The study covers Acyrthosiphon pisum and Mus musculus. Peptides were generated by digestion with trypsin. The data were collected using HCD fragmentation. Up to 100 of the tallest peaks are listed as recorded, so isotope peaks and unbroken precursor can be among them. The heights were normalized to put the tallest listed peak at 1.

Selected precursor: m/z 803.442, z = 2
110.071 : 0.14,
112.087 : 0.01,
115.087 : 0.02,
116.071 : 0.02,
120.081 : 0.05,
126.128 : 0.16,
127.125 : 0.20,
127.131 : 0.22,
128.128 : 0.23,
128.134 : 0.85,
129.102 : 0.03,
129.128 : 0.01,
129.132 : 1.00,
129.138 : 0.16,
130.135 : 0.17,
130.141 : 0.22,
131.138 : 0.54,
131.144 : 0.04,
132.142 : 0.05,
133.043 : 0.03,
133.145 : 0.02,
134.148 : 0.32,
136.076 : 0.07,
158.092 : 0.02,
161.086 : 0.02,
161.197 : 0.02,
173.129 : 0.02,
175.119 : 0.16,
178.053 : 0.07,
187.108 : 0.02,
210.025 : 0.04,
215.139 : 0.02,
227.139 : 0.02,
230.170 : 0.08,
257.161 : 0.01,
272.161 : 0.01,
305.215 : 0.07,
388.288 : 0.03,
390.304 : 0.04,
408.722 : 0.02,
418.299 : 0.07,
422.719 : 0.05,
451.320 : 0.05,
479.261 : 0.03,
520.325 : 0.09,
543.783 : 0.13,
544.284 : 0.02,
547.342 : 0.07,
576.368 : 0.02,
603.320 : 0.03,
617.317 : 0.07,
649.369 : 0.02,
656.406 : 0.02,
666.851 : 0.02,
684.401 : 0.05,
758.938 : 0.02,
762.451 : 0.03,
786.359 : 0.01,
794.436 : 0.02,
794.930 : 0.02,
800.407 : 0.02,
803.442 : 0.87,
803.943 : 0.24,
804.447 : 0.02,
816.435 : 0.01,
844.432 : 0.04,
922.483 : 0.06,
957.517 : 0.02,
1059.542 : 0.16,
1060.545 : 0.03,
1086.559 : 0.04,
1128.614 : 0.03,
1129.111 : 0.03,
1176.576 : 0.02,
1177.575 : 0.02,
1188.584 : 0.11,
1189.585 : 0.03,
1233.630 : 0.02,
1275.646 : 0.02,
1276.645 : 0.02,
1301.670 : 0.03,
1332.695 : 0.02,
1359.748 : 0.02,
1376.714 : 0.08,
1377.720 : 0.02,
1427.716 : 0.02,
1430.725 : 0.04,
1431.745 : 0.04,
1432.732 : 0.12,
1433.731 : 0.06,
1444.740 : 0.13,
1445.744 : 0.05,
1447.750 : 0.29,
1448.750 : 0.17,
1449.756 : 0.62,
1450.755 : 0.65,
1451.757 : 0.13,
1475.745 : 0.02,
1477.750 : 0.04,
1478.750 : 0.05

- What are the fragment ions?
  175.119 (y1+) | 520.325 (y4+) | 649.369 (y5+) | 762.451 (y6+) | 922.483 (y7+) | 1059.542 (y8+) | 1188.584 (y9+) | 418.299 (b1+) | 547.342 (b2+) | 684.401 (b3+) | 844.432 (b4+) | 957.517 (b5+) | 479.261 (b5++) | 1086.559 (b6+) | 543.783 (b6++) | 1233.630 (b7+) | 617.317 (b7++) | 1332.695 (b8+) | 666.851 (b8++) | 158.092 (y1-NH3+) | 257.161 (y2-NH3+) | 390.304 (a1+) | 656.406 (a3+) | 816.435 (a4+) | 794.436 (precursor-H2O++) | 794.930 (precursor-NH3++) | 803.442 (precursor++) | 110.071 (Imm-H) | 112.087 (Imm-R-NH3) | 120.081 (Imm-F) | 133.043 (Imm-C(cam)) | 305.215 (whole tag) | 126.128 (reporter) | 127.125 (reporter) | 127.131 (reporter) | 128.128 (reporter) | 128.134 (reporter) | 129.128 (reporter) | 129.132 (reporter) | 129.138 (reporter) | 130.135 (reporter) | 130.141 (reporter) | 131.138 (reporter) | 131.144 (reporter) | 132.142 (reporter) | 133.145 (reporter) | 134.148 (reporter) | 544.284 (b6++ 13C) | 803.943 (precursor++ 13C) | 804.447 (precursor++ 13C2) | 1060.545 (y8+ 13C) | 1189.585 (y9+ 13C)

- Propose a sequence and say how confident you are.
  [+304.2071]-LEHC[+57.0215]IEFVVR (99%)

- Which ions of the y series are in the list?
  y1, y4, y5, y6, y7, y8 and y9.

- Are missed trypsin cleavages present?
  No, none.

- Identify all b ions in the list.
  b1, b2, b3, b4, b5, b6, b7 and b8.